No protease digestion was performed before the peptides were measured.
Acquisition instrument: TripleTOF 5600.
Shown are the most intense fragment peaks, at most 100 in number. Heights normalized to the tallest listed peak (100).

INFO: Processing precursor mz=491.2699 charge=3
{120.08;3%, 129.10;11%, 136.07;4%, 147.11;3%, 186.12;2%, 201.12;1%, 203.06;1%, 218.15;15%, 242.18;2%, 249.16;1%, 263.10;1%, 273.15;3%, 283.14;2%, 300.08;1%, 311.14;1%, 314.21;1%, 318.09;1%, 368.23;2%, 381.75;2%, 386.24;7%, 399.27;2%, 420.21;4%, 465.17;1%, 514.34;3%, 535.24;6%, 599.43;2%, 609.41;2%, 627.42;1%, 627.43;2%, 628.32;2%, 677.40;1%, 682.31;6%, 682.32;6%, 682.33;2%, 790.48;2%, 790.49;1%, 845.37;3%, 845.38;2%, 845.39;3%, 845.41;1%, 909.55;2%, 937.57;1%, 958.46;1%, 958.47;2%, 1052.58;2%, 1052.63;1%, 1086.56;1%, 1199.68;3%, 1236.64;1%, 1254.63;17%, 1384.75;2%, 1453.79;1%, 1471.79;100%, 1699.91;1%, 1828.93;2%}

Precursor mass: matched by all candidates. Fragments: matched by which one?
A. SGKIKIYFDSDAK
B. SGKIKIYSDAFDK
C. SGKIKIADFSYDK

A = SGKIKIYFDSDAK.

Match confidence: 0.99
Peak annotations:
  147.11 y1
  218.15 y2
  420.21 y4
  535.24 y5
  682.31 y6
  845.37 y7
  958.46 y8
  1086.56 y9
  1384.75 y12
  273.15 b3
  386.24 b4
  514.34 b5
  627.42 b6
  314.21 b6^2
  790.48 b7
  937.57 b8
  1052.58 b9
  1254.63 b11
  201.12 y2-NH3
  368.23 b4-H2O
  249.16 b5-NH3^2
  609.41 b6-H2O
  1236.64 b11-H2O
  599.43 a6
  909.55 a8
  1471.79 precursor
  300.08 int(DSD-H2O)
  318.09 int(DSD)
  465.17 int(FDSD)